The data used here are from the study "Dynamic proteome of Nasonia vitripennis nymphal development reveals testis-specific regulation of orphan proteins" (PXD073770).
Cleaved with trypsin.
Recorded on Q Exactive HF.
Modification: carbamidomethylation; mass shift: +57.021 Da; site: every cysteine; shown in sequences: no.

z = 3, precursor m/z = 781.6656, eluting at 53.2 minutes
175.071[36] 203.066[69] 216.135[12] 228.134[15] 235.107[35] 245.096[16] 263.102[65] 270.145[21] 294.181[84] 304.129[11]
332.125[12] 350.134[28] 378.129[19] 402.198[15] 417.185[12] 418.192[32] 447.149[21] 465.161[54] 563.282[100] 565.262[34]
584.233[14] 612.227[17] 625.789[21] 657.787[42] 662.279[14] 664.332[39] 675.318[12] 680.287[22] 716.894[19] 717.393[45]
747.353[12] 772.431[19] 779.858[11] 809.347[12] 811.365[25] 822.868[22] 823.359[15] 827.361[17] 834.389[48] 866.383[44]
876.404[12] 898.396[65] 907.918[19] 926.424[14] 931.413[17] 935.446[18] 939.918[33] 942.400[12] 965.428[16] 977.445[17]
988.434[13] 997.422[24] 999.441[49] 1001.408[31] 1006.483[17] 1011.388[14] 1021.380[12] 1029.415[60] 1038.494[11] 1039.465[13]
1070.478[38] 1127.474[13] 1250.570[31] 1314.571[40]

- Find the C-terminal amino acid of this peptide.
  Lysine, i.e. K.

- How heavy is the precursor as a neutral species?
  By the relation M = (m/z − 1.00728) × 3, M is 2341.975 Da.

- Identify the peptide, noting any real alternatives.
  SDFDFSSKDPM(ox)ATSM(ox)TPGDFK - very high, 99%

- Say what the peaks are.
  a(2)+ (175.071), b(2)+ (203.066), int SK (216.135), int FS (235.107), int PM(ox) (245.096), int DF (263.102), y(2)+ (294.181), b(3)-H2O+ (332.125), b(3)+ (350.134), int DFD (378.129), int SSKD (418.192), b(4)-H2O+ (447.149), b(4)+ (465.161), y(5)+ (563.282), a(5)+ (584.233), b(5)+ (612.227), y(12)-CH4SO++ (625.789), y(12)++ (657.787), y(6)+ (664.332), y(7)+ (811.365), y(15)++ (822.868), y(16)++ (866.383), y(8)+ (898.396), y(17)-CH4SO++ (907.918), y(17)-NH3++ (931.413), y(9)-CH4SO+ (935.446), y(17)++ (939.918), y(18)-CH4SO++ (965.428), y(18)-H2O++ (988.434), y(18)++ (997.422), y(9)+ (999.441), y(10)-CH4SO+ (1006.483), b(9)+ (1029.415), y(10)+ (1070.478), y(12)-CH4SO+ (1250.570), y(12)+ (1314.571)

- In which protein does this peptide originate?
  PPM-type phosphatase domain-containing protein (A0A7M7G8C3), residues 1082 to 1102.

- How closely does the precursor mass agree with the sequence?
  The m/z should be 781.6646 in theory, so the error is +1.3 ppm.

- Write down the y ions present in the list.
  y2, y5, y6, y7, y8, y9, y10, y12, y15, y16, y17 and y18.